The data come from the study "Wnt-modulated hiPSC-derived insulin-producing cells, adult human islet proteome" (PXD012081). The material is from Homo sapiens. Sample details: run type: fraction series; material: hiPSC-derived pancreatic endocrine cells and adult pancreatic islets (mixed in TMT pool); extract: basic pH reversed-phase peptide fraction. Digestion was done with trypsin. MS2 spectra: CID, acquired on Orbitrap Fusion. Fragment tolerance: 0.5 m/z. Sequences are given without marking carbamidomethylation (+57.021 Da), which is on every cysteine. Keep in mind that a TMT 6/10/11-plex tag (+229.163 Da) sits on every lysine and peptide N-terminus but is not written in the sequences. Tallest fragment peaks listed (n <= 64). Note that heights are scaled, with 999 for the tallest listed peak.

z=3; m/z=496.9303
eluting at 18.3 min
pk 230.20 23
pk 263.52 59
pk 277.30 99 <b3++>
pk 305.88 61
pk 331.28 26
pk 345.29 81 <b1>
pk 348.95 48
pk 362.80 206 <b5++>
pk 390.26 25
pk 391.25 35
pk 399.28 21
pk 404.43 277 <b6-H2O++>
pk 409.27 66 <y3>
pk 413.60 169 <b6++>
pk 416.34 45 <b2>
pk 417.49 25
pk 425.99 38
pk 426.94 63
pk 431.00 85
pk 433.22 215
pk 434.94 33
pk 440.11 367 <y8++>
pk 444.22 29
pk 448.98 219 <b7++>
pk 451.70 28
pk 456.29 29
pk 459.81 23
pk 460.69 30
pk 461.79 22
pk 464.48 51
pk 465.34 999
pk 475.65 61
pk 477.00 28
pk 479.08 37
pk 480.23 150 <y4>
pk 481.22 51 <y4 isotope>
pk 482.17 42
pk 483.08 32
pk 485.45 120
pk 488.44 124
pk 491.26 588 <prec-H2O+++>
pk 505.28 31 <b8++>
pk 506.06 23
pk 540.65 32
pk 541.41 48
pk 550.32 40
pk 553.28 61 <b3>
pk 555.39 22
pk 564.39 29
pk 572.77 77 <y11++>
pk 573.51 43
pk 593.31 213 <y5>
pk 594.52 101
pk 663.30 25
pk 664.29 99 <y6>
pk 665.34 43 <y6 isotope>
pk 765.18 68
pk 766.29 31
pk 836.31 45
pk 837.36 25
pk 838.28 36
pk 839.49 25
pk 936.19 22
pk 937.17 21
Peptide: DAHGNTALAYAR
P(correct): 0.99
PTMs: only the fixed ones | Formula: C61[13C]4H102N19[15N]O20 | Mass error: +0.5 ppm | Matched intensity: 48% | Bond coverage: 9 of 11 | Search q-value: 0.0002 | Species: Homo sapiens | Precursor neutral mass: 1487.769 Da | Order not fixed by the main ion series: Y10-R12